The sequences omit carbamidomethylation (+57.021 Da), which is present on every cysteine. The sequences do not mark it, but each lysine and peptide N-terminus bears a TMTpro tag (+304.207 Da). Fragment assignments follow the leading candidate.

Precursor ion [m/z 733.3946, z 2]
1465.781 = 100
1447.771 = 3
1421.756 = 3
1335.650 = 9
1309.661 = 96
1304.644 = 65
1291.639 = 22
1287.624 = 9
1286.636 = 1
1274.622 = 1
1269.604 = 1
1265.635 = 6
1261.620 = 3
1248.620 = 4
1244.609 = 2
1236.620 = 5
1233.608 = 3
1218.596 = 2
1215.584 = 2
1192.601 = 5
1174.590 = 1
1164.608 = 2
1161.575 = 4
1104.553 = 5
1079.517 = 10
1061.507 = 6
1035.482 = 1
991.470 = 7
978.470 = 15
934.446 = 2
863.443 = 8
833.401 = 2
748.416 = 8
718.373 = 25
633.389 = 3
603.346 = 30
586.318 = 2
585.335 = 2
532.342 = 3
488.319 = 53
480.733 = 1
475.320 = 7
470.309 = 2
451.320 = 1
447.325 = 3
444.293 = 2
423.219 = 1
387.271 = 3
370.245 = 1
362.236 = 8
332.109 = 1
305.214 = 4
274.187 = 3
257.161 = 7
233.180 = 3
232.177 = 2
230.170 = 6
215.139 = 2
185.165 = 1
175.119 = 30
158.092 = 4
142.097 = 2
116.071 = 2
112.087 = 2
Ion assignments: 175.119: y1+, 274.187: y2+, 387.271: y3+, 488.319: y4+, 603.346: y5+, 718.373: y6+, 833.401: y7+, 934.446: y8+, 991.470: y9+, 1104.553: y10+, 362.236: b1+, 475.320: b2+, 532.342: b3+, 633.389: b4+, 748.416: b5+, 863.443: b6+, 978.470: b7+, 1079.517: b8+, 1192.601: b9+, 158.092: y1-NH3+, 257.161: y2-NH3+, 370.245: y3-NH3+, 470.309: y4-H2O+, 585.335: y5-H2O+, 586.318: y5-NH3+, 1061.507: b8-H2O+, 1174.590: b9-H2O+, 447.325: a2+, 1164.608: a9+, 1465.781: precursor+, 215.139: TL internal, 332.109: TDD internal, 112.087: imm(R-NH3), 305.214: whole tag
What it could be:
#1 GLGTDDDTLVR	near certain
Mods: only the fixed ones; Chemical formula: C55[13C]7H105N15[15N]2O23; Calculated monoisotopic mass: 1464.7745 Da; Share of listed intensity explained: 58%; Cleavages seen: 10 of 10; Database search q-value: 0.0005; Protein: Annexin (ANXA4, A0A9F5ISV2); Position in protein: 286-296; Organism: Python bivittatus; Precursor neutral mass: 1464.775 Da; Stretches of unproven order: none

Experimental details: This one is from Python bivittatus. Conditions of this sample: material: heart ventricle tissue; mixed: pooled feeding timepoints (TMT multiplex). The enzyme used for digestion was trypsin. Tandem mass spectra were obtained on Q Exactive HF-X. The peak lists were processed by MaxQuant, which moves fragments of known charge to their 1+ m/z.